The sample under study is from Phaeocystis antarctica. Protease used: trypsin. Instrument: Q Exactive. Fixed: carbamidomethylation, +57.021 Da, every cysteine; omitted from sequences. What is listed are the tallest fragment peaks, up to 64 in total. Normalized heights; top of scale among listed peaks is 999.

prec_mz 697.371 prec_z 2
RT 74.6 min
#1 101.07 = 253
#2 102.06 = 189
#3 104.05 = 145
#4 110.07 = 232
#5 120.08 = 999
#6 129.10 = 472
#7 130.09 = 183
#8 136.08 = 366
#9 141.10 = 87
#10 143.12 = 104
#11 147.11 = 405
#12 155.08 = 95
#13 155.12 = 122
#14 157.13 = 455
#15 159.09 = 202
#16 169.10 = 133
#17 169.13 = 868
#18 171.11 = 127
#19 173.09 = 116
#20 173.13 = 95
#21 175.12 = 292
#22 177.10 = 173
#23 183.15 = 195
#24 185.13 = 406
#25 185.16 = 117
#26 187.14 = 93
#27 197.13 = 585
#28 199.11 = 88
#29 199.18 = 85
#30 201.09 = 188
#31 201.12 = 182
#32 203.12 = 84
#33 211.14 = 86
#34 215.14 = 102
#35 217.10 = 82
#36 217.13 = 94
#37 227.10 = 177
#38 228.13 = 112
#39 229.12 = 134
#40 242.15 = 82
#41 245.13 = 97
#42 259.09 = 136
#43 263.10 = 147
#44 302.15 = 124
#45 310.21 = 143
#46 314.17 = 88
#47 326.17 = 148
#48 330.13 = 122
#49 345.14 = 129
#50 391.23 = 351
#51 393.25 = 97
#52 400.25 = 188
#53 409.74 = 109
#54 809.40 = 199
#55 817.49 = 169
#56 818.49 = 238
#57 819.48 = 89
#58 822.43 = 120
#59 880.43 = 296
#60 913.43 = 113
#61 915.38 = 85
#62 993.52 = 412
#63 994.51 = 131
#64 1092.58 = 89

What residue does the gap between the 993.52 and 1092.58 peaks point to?
The step is 99.06; valine (V) has residue mass 99.07 and matches it.

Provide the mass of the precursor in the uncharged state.
It comes to 1392.727 Da, via (m/z − 1.00728) × 2.

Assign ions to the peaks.
imm E 102.06 | imm F 120.08 | y1-H2O 129.10 | y1-NH3 130.09 | y1 147.11 | a2 177.10 | b3 302.15 | int. PVL 310.21 | y3 391.23 | y7 809.40 | y8 880.43 | y9 993.52 | y10 1092.58

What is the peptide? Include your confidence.
- GFPVLATTSEPFK (99%)

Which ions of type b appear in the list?
b3.

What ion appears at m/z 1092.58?
m/z: 1092.58 | Ion: y10 | Description: the last 10 residues (VLATTSEPFK), charge 1+